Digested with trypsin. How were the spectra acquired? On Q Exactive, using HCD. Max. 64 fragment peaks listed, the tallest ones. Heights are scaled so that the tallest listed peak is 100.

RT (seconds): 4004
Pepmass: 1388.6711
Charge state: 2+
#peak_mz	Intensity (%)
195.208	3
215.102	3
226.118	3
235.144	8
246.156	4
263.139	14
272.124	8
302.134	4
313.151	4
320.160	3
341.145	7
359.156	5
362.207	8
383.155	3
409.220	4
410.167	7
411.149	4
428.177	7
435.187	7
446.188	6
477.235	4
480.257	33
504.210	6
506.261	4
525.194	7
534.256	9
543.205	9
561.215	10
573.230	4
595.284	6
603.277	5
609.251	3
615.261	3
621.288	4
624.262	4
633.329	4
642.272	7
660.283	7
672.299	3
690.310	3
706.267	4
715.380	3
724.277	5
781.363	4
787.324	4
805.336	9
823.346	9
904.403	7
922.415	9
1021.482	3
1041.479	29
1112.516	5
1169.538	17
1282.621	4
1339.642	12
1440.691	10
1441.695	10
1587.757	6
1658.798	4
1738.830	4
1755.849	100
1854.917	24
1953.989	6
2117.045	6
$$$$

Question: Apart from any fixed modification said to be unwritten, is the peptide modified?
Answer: Yes, the peptide carries deamidation on N5.

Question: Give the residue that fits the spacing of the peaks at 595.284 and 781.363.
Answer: Delta = 186.079; match: tryptophan (W) (residue mass 186.079).

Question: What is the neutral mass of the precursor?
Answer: 2775.328 Da; that is (m/z − 1.00728) times 2.

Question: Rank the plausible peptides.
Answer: VDSSN[+0.9840]GVYVVPAFTGLGAPYWDAYAR
Certainty: good
Also possible: -

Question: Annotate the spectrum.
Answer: 1755.849 y16+; 480.257 y4+; 1041.479 y8+; 1854.917 y17+; 1169.538 y10+; 263.139 internal VY; 1339.642 y12+; 1441.695 y13+ iso1; 561.215 b6+; 1440.691 y13+; 922.415 b9+; 543.205 b6-H2O+; 823.346 b8+; 805.336 b8-H2O+; 362.207 internal VYV; 235.144 internal VY-CO; 272.124 internal N[+0.9840]GV; 904.403 b9-H2O+; 660.283 b7+; 642.272 b7-H2O+; 435.187 internal N[+0.9840]GVY; 595.284 y5+; 1587.757 y14+; 1953.989 y18+; 2117.045 y19+; 1112.516 y9+; 359.156 internal SN[+0.9840]GV; 1738.830 y16-NH3+; 409.220 y3+; 781.363 y6+; 1658.798 y15+; 246.156 y2+; 1282.621 y11+; 302.134 b3+; 1021.482 b10+; 226.118 internal GAP; 215.102 b2+; 320.160 internal GVY

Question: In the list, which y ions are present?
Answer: y2, y3, y4, y5, y6, y8, y9, y10, y11, y12, y13, y14, y15, y16, y17, y18 and y19.

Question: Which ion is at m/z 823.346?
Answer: The ion b8+ gives the peak at m/z 823.346; it corresponds to the first 8 residues (VDSSNGVY), charge 1+.

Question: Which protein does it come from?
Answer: Glycerol kinase (glpK, B6ER09), residues 337 to 362.

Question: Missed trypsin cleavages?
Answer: No missed cleavages.